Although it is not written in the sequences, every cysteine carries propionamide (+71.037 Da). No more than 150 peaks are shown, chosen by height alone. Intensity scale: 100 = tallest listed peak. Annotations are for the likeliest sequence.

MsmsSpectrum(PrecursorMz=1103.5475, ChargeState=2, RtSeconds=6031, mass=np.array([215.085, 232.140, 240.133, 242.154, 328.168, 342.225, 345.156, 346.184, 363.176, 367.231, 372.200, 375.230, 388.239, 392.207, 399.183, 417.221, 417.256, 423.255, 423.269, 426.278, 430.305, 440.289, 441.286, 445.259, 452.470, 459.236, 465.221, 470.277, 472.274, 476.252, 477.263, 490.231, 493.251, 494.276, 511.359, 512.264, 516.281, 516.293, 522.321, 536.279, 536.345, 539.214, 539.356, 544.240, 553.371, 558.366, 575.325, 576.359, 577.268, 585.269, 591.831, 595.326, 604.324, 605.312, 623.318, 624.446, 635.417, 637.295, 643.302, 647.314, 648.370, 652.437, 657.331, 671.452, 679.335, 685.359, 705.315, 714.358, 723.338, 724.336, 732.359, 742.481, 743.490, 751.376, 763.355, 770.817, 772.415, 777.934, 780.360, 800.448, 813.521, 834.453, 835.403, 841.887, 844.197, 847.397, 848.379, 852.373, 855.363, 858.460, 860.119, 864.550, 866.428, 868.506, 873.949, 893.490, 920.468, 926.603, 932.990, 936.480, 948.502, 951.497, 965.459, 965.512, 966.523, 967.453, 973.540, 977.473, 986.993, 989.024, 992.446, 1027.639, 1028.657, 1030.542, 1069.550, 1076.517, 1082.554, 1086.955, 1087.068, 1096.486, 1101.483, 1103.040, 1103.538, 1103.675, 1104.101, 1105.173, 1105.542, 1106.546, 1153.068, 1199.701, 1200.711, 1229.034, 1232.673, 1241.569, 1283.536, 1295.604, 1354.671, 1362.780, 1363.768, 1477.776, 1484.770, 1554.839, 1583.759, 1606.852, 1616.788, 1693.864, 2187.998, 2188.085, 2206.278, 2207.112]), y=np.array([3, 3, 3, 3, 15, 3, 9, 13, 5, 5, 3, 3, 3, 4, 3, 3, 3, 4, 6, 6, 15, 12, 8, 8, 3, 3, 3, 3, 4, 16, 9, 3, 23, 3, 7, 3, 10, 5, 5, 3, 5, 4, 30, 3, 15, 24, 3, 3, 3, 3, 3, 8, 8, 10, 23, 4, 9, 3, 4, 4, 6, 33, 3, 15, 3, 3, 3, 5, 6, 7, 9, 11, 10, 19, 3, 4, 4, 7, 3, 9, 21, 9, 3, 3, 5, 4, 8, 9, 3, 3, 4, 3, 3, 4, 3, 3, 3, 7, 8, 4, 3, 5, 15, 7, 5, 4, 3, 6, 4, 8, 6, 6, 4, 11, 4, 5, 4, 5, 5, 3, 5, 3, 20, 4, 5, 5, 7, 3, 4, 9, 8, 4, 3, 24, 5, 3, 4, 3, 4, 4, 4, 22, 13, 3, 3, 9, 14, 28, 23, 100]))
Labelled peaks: 493.251 y4 | 723.338 y6 +TE | 852.373 y7 +E | 965.459 y8 +L | 1241.569 y10 +FE | 1354.671 y11 +L | 1583.759 y13 +QT | 476.252 b4 | 623.318 b5 +F | 751.376 b6 +Q | 965.512 b8 +TL | 705.315 y6-H2O | 977.473 y16-H2O^2+ | 345.156 b3-H2O | 605.312 b5-H2O | 835.403 b7-NH3 | 595.326 a5 | 1103.538 p^2+ | 966.523 b8 isotope
Assignment: FSQLFQTLFELETETCAK
How sure: 0.99
Modifications: only the fixed ones
Molecular formula: C100H152N22O32S
Error: +6.4 ppm
Bonds covered: 9 of 17
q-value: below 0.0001
From protein: SURP and G-patch domain-containing protein 2 (SUGP2, Q8IX01)
Neutral mass: 2205.080 Da
Order taken from the database: F1-L4, F9-E10, T13-E14, T15-K18

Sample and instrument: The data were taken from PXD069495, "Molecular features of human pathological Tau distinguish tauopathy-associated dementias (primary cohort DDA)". The origin of the sample is Homo sapiens. Conditions of this sample: material: cerebral cortex; clinical group: chronic traumatic encephalopathy; extract: sarkosyl-insoluble fraction. The peptides come from proteins digested with trypsin. Spectra were acquired on timsTOF Pro.